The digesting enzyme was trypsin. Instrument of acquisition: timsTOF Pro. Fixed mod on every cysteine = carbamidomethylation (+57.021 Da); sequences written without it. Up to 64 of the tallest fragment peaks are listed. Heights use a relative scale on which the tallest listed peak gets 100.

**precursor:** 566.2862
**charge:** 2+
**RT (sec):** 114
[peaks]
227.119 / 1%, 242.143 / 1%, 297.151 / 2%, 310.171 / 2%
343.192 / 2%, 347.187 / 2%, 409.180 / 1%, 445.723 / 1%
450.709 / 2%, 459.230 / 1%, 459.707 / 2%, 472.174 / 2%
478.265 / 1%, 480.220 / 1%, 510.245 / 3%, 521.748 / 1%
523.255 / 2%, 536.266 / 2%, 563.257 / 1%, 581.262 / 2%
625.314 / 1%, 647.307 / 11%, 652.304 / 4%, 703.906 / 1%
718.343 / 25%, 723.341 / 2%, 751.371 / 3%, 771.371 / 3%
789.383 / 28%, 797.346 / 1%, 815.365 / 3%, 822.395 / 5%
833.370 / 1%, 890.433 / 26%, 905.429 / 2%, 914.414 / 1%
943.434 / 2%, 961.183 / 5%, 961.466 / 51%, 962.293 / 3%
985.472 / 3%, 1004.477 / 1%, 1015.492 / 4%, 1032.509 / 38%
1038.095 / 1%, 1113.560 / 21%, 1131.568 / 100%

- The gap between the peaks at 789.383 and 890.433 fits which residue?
  Peak-to-peak difference 101.050; matches threonine (T), residue mass 101.048.

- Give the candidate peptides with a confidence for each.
  VAATAAHEAYK
Match confidence: 99%

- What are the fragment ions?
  {"y2": 310.17, "y4": 510.25, "y5": 647.31, "y6": 718.34, "y7": 789.38, "y8": 890.43, "y8++": 445.72, "y9": 961.47, "y10": 1032.51, "b4": 343.19, "b8": 751.37, "b9": 822.40, "b10": 985.47, "y7-H2O": 771.37, "y10-NH3": 1015.49, "precursor": 1131.57, "internal AAHE": 409.18}

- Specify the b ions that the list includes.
  b4, b8, b9 and b10.

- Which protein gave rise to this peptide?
  14-3-3 domain-containing protein (PDIGIT_LOCUS14638, A0A9W4UV05), residues 268 to 278.